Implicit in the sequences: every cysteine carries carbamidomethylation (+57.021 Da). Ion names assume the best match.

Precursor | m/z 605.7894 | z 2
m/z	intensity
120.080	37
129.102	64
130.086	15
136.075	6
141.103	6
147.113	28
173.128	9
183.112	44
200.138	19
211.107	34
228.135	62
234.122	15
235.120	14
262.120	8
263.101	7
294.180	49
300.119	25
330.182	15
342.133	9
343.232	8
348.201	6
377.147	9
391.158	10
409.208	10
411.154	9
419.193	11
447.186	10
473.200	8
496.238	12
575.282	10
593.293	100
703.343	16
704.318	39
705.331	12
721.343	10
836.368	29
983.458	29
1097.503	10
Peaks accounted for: y1 +K at 147.113, y2 +F at 294.180, y3 +D at 409.208, y4 +S at 496.238, y5 +P at 593.293, y6 +Q at 721.343, y7 +D at 836.368, y8 +F at 983.458, y9 +N at 1097.503, b2 +LN at 228.135, y1-H2O at 129.102, y1-NH3 at 130.086, y5-H2O at 575.282, y6-H2O at 703.343, y6-NH3 at 704.318, b2-NH3 at 211.107, b4-NH3 at 473.200, a2 at 200.138, internal NF-CO at 234.122, internal NF at 262.120, internal FD at 263.101, internal PSD at 300.119, internal NFD at 377.147, internal PSDF at 447.186, imm(F) at 120.080
Suggested sequence: LNFDQPSDFK
Certainty: 99%
PTMs: none
Elemental formula: C55H79N13O18
Precursor error: -1.9 ppm
Intensity explained: 80%
From protein: Heparan sulfate proteoglycan 2 (Hspg2, F1LTJ5)
Order taken from the database: none

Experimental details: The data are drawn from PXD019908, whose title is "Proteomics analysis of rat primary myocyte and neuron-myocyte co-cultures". Origin (species): Rattus norvegicus. Protein cleavage by trypsin. Spectrometer: Q Exactive.